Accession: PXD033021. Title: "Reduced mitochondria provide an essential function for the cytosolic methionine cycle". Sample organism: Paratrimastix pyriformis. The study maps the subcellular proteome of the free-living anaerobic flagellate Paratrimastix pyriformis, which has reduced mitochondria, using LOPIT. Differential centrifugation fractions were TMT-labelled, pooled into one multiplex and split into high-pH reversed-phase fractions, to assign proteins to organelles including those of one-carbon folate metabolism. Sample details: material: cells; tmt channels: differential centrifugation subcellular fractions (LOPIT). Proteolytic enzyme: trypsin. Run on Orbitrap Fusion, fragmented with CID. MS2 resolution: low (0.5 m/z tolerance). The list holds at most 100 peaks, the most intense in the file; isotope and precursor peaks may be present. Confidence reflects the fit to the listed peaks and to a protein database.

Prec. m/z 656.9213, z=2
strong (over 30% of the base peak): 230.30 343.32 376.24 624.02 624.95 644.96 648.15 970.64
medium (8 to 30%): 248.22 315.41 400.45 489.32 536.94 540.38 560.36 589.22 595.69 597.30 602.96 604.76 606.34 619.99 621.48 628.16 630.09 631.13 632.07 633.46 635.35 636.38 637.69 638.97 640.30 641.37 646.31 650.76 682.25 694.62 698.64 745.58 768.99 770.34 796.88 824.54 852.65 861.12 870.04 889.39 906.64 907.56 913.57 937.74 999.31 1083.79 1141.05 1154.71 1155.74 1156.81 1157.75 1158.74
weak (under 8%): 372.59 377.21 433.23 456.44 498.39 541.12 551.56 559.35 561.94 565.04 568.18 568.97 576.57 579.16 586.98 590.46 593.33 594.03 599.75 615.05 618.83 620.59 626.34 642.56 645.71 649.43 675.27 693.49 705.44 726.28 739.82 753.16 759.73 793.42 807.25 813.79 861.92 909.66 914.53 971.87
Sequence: (+229.16)-IGPANAALK(+229.16)
Posterior probability: 0.99
Not ruled out: n/a
Elemental formula: C54[13C]8H107N13[15N]2O15
Calculated monoisotopic mass: 1311.8280 Da
Mass error: +0.0 ppm
Intensity explained: 28%
Backbone bonds with an ion: 6 of 8
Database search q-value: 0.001
Precursor neutral mass: 1311.828 Da
Residues the ladder does not order: P3-A4, N5-A6
Marked peaks: 648.15: parent-H2O^2, 970.64: y8, 376.24: y1, 343.32: b1, 913.57: y7, 400.45: b2, 489.32: y2, 824.54: b7, 560.36: y3, 745.58: y5, 540.38: a4, 914.53: y7 iso1, 377.21: y1 iso1